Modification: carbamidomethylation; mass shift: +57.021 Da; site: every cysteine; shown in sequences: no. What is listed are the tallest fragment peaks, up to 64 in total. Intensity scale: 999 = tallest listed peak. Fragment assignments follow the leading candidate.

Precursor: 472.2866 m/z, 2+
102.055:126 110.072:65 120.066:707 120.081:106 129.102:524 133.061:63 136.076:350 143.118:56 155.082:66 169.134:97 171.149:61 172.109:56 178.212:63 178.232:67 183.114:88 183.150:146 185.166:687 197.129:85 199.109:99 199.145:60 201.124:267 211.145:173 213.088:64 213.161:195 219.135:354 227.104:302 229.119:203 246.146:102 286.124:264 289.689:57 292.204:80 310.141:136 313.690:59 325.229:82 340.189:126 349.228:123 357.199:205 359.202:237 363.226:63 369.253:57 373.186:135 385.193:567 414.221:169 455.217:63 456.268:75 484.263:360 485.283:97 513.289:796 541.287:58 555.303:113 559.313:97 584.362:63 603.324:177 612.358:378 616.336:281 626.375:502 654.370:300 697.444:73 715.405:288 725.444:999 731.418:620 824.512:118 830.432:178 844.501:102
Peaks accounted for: 725.444: b_7, 120.066: y_1, 185.166: a_2, 731.418: y_7, 385.193: PGMV internal, 626.375: b_6, 484.263: PGMVV internal, 219.135: y_2, 201.124: y_2-H2O, 286.124: PGM internal, 213.161: b_2, 603.324: y_6, 211.145: b_4-NH3(2+), 414.221: KPGM internal, 102.055: y_1-H2O, 824.512: b_8, 844.501: y_8, 697.444: a_7, 155.082: PG internal, 363.226: b_7(2+), 171.149: VV-CO internal, 199.145: VV internal, 313.690: b_6(2+)
Putative peptide: VIKPGMVVT [secure, 99%]
PTMs: none | Calculated monoisotopic mass: 942.5572 Da | Mass error: +1.5 ppm | Intensity explained: 51% | Bonds covered: 6 of 8 | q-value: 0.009 | Observed mass: 942.559 Da | Stretches of unproven order: P4-M6

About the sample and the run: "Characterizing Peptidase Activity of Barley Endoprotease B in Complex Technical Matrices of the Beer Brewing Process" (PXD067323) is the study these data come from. Species in the dataset: Hordeum vulgare subsp. vulgare and Komagataella phaffii. The peptides were analyzed without enzymatic digestion. Run on Orbitrap Fusion Lumos, fragmented with HCD.